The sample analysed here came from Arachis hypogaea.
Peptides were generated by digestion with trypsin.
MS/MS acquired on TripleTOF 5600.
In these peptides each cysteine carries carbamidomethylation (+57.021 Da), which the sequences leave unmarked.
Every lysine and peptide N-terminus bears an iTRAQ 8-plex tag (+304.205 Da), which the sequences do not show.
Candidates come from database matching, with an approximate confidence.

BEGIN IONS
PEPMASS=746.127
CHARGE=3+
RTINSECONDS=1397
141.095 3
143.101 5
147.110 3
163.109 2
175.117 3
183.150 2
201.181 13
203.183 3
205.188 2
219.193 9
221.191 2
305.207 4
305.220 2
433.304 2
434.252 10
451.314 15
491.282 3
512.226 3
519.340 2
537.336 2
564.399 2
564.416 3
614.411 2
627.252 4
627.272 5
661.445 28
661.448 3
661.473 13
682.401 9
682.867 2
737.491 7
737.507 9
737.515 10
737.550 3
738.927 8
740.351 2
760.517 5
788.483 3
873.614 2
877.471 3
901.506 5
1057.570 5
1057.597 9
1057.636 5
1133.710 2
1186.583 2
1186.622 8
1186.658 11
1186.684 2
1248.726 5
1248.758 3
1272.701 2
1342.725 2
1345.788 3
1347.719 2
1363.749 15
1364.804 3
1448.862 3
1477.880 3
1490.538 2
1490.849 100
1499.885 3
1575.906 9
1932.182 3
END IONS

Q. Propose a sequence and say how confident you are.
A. KPGIEDDIVPLK
Estimated probability: 99%

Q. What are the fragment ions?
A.
433.30 y(1)-H2O
451.31 y(1)
564.40 y(2)
661.45 y(3)
682.40 b(7)++
737.52 b(1)
738.93 b(8)++
760.52 y(4)
873.61 y(5)
1133.71 b(5)
1248.73 b(6)
1345.79 y(9)
1363.75 b(7)
1499.89 y(11)
1575.91 b(9)

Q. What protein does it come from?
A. Aspartic proteinase (Ahy_B09g096232, A0A444XJA2), residues 68 to 79 (other genes whose proteins hold it: 1).

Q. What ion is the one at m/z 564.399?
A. It is y(2) at m/z 564.399: the last 2 residues (LK), charge 1+.

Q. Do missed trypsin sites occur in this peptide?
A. None were missed.

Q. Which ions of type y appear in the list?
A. y1, y2, y3, y4, y5, y9 and y11.